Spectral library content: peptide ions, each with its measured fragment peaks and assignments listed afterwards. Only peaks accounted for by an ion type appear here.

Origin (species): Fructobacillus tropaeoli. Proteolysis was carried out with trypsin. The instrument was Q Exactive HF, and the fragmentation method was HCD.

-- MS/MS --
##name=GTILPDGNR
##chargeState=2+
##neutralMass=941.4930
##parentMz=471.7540
mz	RA	label
86.097	999	immonium L/I
254.150	394	b3-H2O+
558.262	354	y5+
346.183	167	y3+
461.208	127	y4+
272.160	121	b3+
70.066	100	immonium P
74.061	55	immonium T
175.119	51	y1+
199.179	44	int(IL-CO)
159.076	39	b2+
87.056	34	immonium N
540.252	33	y5-H2O+
541.237	33	y5-NH3+
279.634	31	y5++
187.144	26	int(TI-CO)
141.066	24	b2-H2O+
158.092	23	y1-NH3+
131.081	23	a2+
444.184	22	y4-NH3+
671.346	20	y6+
227.176	19	int(IL)
88.040	19	immonium D
287.099	17	int(DGN)
197.127	17	int(TI-H2O)
215.138	16	int(TI)
Est. probability: 0.99

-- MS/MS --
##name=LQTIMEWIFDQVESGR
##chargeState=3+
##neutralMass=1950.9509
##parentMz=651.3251
mz	RA	label
86.097	999	immonium L/I
120.081	413	immonium F
72.081	331	immonium V
159.091	231	immonium W
448.216	196	y4+
547.281	134	y5+
319.171	98	y3+
84.045	85	immonium E-H2O
242.149	79	b2+
101.071	77	immonium Q
261.089	56	int(ME)
675.343	52	y6+
232.139	49	y2+
104.053	47	immonium M
175.118	40	y1+
244.091	39	int(DQ)
447.167	39	int(MEW)
790.369	38	y7+
438.267	37	b4-H2O+
325.187	36	b3-H2O+
187.144	35	int(TI-CO)
215.139	33	int(TI)
102.056	29	immonium E
Est. probability: 0.99

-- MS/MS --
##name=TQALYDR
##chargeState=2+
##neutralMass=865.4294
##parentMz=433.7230
mz	RA	label
74.061	999	a1+
230.113	716	b2+
637.329	626	y5+
86.097	547	immonium L/I
175.119	430	y1+
136.075	301	immonium Y
84.045	274	immonium Q-NH3
88.040	240	immonium D
453.210	228	y3+
566.289	211	y4+
101.071	139	immonium Q
301.149	118	b3+
212.102	112	b2-H2O+
213.087	99	b2-NH3+
290.145	83	y2+
436.184	68	y3-NH3+
158.092	52	y1-NH3+
273.118	48	y2-NH3+
112.087	45	immonium R-NH3
202.118	42	a2+
185.128	41	int(AL)
157.132	40	int(AL-CO)
283.141	36	b3-H2O+
Est. probability: 0.99

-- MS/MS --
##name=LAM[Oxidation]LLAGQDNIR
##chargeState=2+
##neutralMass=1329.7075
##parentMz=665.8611
mz	RA	label
332.164	999	b3+
86.097	931	immonium L/I
702.351	459	y6+
773.388	417	y7+
185.129	330	b2+
445.246	327	b4+
374.213	263	int(M[Oxidation]LL)
402.247	257	y3+
175.119	257	y1+
157.133	176	a2+
417.254	150	a4+
886.465	84	y8+
494.335	83	b5-CH4SO+
298.211	83	int(LLA)
645.328	77	y5+
268.167	72	b3-CH4SO+
158.093	60	y1-NH3+
381.249	57	b4-CH4SO+
Est. probability: 0.99